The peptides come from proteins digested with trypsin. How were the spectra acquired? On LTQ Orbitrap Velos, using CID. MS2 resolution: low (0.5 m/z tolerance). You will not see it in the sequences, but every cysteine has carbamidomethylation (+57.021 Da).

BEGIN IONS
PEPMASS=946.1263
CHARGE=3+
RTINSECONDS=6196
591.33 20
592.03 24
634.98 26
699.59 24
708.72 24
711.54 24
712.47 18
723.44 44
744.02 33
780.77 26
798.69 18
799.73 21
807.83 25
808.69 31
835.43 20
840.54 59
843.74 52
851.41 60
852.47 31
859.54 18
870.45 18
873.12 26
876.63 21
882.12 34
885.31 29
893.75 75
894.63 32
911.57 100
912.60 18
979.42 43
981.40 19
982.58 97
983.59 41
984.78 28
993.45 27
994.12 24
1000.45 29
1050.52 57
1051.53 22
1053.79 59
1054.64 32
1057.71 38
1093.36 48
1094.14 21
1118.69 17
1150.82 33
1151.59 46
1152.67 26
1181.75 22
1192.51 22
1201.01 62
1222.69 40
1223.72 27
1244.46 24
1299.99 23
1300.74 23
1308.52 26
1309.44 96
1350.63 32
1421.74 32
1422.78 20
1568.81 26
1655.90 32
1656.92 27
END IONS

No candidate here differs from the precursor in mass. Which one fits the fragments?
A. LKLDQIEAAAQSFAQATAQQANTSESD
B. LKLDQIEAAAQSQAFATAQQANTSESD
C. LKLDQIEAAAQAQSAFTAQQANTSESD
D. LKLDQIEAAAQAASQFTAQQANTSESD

Option A: LKLDQIEAAAQSFAQATAQQANTSESD. Per candidate, the matched b and y ions number 29 for A, 25 for B, 21 for C and 21 for D.

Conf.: almost certain
Assigned peaks: 591.33 b11 2+, 634.98 b12 2+, 699.59 b13-H2O 2+, 708.72 b13 2+, 711.54 b6, 723.44 y7, 744.02 b14 2+, 807.83 b15 2+, 840.54 b7, 843.74 b16 2+, 851.41 y8, 852.47 y8 isotope, 885.31 b17-H2O 2+, 911.57 b8, 912.60 b8 isotope, 979.42 y9, 982.58 b9, 983.59 b9 isotope, 993.45 b19 2+, 1050.52 y10, 1051.53 y10 isotope, 1053.79 b10, 1054.64 b10 isotope, 1057.71 b20 2+, 1093.36 b21 2+, 1151.59 y11, 1152.67 y11 isotope, 1181.75 b11, 1201.01 b23 2+, 1222.69 y12, 1223.72 y12 isotope, 1244.46 b24 2+, 1299.99 b25-H2O 2+, 1350.63 y13, 1421.74 y14, 1422.78 y14 isotope, 1568.81 y15, 1655.90 y16, 1656.92 y16 isotope